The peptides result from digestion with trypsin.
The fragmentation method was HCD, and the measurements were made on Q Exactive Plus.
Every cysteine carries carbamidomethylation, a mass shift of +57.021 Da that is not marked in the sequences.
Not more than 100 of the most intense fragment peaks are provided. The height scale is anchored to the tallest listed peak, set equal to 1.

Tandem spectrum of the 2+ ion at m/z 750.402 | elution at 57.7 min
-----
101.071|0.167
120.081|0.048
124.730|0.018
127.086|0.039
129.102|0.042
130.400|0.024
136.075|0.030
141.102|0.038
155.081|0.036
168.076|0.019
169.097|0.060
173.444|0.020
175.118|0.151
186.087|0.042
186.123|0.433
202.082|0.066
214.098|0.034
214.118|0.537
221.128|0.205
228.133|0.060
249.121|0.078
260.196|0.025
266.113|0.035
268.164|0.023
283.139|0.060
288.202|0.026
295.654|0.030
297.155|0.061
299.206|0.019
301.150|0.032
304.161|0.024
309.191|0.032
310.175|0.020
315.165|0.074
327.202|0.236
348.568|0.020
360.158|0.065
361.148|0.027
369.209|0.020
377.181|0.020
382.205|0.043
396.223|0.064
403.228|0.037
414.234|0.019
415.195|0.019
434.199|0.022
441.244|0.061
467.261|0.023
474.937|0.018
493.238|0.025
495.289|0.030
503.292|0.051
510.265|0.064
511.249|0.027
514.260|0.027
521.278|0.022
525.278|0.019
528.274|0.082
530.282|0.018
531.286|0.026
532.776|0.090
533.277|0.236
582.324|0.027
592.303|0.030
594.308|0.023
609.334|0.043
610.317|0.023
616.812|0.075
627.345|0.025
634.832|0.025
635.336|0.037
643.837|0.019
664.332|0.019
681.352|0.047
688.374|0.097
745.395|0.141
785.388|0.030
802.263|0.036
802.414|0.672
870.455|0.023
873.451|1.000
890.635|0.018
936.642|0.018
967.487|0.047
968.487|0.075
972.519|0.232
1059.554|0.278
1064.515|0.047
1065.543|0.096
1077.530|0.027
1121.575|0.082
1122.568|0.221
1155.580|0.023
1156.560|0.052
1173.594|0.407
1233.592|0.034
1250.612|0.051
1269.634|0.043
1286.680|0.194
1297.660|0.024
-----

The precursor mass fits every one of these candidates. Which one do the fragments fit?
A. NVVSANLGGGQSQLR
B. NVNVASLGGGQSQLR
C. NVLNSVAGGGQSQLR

C - NVLNSVAGGGQSQLR.

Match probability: 0.99
Labelled peaks: y1 +R (175.118); y2 +L (288.202); y4 +SQ (503.292); y6 +GQ (688.374); y7 +G (745.395); y8 +G (802.414); y9 +A (873.451); y10 +V (972.519); y11 +S (1059.554); y11++ (530.282); y12 +N (1173.594); y13 +L (1286.680); y13++ (643.837); b2 +NV (214.118); b3 +L (327.202); b4 +N (441.244); b5 +S (528.274); b6 +V (627.345); y8-NH3 (785.388); y11-H2O++ (521.278); y12-H2O (1155.580); y12-NH3 (1156.560); y13-H2O++ (634.832); y13-NH3++ (635.336); b3-H2O (309.191); b3-NH3 (310.175); b5-H2O (510.265); b5-NH3 (511.249); b6-H2O (609.334); b6-NH3 (610.317); b7-NH3 (681.352); a2 (186.123); a3 (299.206); int(GQ) (186.087); int(NS) (202.082); int(LN) (228.133); int(NSV-H2O) (283.139); int(LNS-H2O) (297.155); int(NSV) (301.150); int(LNS) (315.165); int(VLNS) (414.234); Imm-Q (101.071)